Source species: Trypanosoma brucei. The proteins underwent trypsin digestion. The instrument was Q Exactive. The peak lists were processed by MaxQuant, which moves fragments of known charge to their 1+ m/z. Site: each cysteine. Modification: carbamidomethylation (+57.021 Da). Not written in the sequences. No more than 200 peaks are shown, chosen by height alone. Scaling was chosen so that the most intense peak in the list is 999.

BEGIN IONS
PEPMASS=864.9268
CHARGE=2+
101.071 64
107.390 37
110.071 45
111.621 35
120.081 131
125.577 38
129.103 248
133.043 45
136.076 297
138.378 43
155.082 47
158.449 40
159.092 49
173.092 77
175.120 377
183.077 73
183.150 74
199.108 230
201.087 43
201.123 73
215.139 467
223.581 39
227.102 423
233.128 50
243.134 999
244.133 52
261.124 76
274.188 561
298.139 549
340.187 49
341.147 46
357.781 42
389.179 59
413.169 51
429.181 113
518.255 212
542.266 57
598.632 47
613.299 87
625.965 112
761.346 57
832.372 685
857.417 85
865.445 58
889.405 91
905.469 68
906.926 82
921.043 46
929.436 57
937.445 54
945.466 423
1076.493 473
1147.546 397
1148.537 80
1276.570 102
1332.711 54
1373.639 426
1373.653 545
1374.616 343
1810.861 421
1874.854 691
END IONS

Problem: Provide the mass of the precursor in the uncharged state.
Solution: That works out to 1727.839 Da: (m/z − 1.00728) × 2.

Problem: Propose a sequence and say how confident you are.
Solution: LEIPEAMLAQDEDVR - 99%

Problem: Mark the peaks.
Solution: 101.071 = Imm-Q, 173.092 = internal EA-CO, 175.120 = y1, 183.077 = internal EA-H2O, 199.108 = internal PE-CO, 201.087 = internal EA, 215.139 = a2, 227.102 = internal PE, 243.134 = b2, 274.188 = y2, 298.139 = internal PEA, 340.187 = internal EIP, 429.181 = internal PEAM, 518.255 = y4, 542.266 = internal PEAML, 613.299 = internal PEAMLA, 761.346 = y6, 832.372 = y7, 945.466 = y8, 1076.493 = y9, 1147.546 = y10, 1276.570 = y11, 1373.639 = y12